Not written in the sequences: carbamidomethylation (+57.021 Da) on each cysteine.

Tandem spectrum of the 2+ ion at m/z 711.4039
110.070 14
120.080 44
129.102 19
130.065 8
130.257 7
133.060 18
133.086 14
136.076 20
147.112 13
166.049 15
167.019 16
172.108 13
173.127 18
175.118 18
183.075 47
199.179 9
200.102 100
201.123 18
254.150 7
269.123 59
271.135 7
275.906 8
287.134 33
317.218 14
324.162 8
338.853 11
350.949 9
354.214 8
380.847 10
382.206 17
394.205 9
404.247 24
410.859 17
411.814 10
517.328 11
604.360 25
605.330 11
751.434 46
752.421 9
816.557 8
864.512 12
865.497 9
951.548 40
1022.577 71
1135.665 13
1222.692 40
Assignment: AQSIASIFSLSGLK (confidence 99%)
Chemical formula: C64H108N16O20
Error: +0.5 ppm
Share of listed intensity explained: 71%
Bond coverage: 11 of 13
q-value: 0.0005
Order not fixed by the main ion series: A1-Q2, G12-L13
Fragment matches:
b2	200.102
y10	1022.577
b3-H2O	269.123
b2-NH3	183.075
y7	751.434
immonium F	120.080
y12	1222.692
y9	951.548
b3	287.134
y6	604.360
y4	404.247
y1-H2O	129.102
internal-SI-CO	173.127
internal-SI	201.123
b4-H2O	382.206
y3	317.218
y11	1135.665
y1	147.112
a2	172.108
y8	864.512
y5	517.328

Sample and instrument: Peptides were generated by digestion with trypsin. The measurements were made on Q Exactive HF-X.